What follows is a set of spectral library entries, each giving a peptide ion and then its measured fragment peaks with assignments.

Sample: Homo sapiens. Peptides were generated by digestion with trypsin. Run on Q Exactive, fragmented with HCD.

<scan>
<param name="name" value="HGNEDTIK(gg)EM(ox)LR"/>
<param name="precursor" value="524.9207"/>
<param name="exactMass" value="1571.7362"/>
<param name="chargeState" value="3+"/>
<moz>102.0557 110.0719 115.0507 120.0813 123.1174 129.1028 130.0869 136.0762 141.1028 147.1134 156.0770 173.1286 175.0968 175.1193 187.1444 195.0879 217.9736 243.1454 253.1299 271.1406 277.1039 288.2037 291.1198 301.1304 304.6252 308.1583 309.1317 318.6232 324.2178 325.2211 343.2041 346.6924 361.1674 371.2405 371.7145 375.2029 403.2170 403.7141 435.2391 438.1740 446.2736 460.2562 465.5740 486.9062 487.2411 500.2838 535.1907 553.2017 561.2998 564.2824 628.3823 636.2384 654.2496 685.4029 719.2799 721.3315 737.2892 739.3386 742.4223 749.3278 749.3964 767.3340 784.3602 806.4207</moz>
<ab>20 100 18 76 9 37 9 15 29 14 9 8 9 41 28 40 30 11 8 10 8 20 14 32 14 10 15 9 10 25 14 15 16 26 9 36 9 18 27 36 15 9 16 14 25 71 9 65 17 81 13 53 54 14 10 8 9 12 78 17 14 18 17 44</ab>
<ion>"imm. E" "imm. H" "" "" "" "" "" "" "" "" "" "" "" "y1" "" "b2" "" "" "" "" "b5^2" "y2" "b3-H2O" "" "" "" "b3" "b6-H2O^2" "" "" "" "" "" "y3-CH4SO" "y5-CH4SO^2" "" "" "y5^2" "y3" "b4" "" "y6^2" "" "" "" "y4-CH4SO" "b5-H2O" "b5" "" "y4" "" "b6-H2O" "b6" "" "" "" "" "a7" "y5-CH4SO" "b7-H2O" "" "b7" "" "y5"</ion>
</scan>
Match probability: 99%

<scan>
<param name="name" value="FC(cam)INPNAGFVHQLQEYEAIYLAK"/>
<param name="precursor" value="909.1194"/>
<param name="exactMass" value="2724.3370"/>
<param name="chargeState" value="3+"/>
<moz>101.0717 110.0720 120.0814 129.1028 130.0869 133.0435 136.0762 143.1184 147.1133 165.1027 175.1192 183.1133 185.1652 191.1183 200.1396 201.1239 212.1033 217.0975 218.1503 228.1348 229.1192 237.1353 246.1275 249.1606 274.1224 277.1553 280.1121 283.1403 291.0804 308.1070 325.1508 330.1822 331.2346 348.1923 360.1019 364.1501 388.1659 421.1918 487.2302 490.2113 494.2988 535.2346 586.3029 607.3856 678.4226 692.8386 723.3578 757.3571 792.8785 803.4208 849.4207 849.9082 850.4049 970.5339 990.5182 1048.0398 1096.0657 1153.0872 1209.6338 1227.6313 1340.7144 1468.7699 1605.8313 1606.8420</moz>
<ab>4 15 75 12 8 7 20 4 13 80 5 5 4 9 6 4 13 8 15 6 3 6 16 4 7 5 17 5 20 100 5 17 12 3 3 3 9 12 4 4 20 5 3 3 4 3 4 6 13 4 4 6 7 3 4 4 15 4 4 4 5 3 5 5</ab>
<ion>"imm. Q" "imm. H" "imm. F" "y1-H2O" "y1-NH3" "imm. C(cam)" "imm. Y" "" "y1" "" "" "" "" "" "y2-H2O" "y2-NH3" "int NP" "" "y2" "int IN" "" "int VH" "int C(cam)I-CO" "int IY-CO" "int C(cam)I" "int IY" "a2" "int PNA" "" "b2" "" "" "y3" "int AIY" "" "int YEA" "int C(cam)IN" "b3" "int PNAGF" "" "y4" "b4" "int PNAGFV" "y5" "y6" "" "" "" "" "y13^2" "" "" "" "y8" "y17^2" "" "y19^2" "y20^2" "y21^2" "y10" "y11" "y12" "y13" "y13+i"</ion>
</scan>
Match probability: 99%